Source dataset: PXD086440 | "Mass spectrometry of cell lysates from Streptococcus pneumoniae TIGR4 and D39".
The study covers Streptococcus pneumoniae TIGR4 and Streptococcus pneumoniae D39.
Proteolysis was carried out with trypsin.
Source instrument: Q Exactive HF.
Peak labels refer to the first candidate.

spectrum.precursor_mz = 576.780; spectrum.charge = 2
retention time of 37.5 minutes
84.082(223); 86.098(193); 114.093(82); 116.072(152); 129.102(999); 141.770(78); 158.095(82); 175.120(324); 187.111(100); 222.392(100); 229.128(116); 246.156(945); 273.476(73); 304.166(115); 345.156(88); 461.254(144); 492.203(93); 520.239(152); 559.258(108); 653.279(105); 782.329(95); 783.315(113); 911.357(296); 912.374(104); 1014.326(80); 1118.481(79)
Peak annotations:
mz,ion
175.120,y1 +R
304.166,y2 +E
653.279,y5 +YGE
782.329,y6 +E
911.357,y7 +E
520.239,y8++ +K
158.095,y1-NH3
84.082,immonium K-NH3
86.098,immonium L/I
Call: LKEEYGEER (0.99)
Calculated monoisotopic mass: 1151.5459 Da | Backbone bonds with an ion: 6 of 8 | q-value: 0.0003 | Protein: 16S rRNA (cytosine(967)-C(5))-methyltransferase (sun, A0A0H2ZQW9) | Protein positions: 158-166 | Protein's organism: Streptococcus pneumoniae | Neutral mass: 1151.545 Da | Residues the ladder does not order: Y5-E7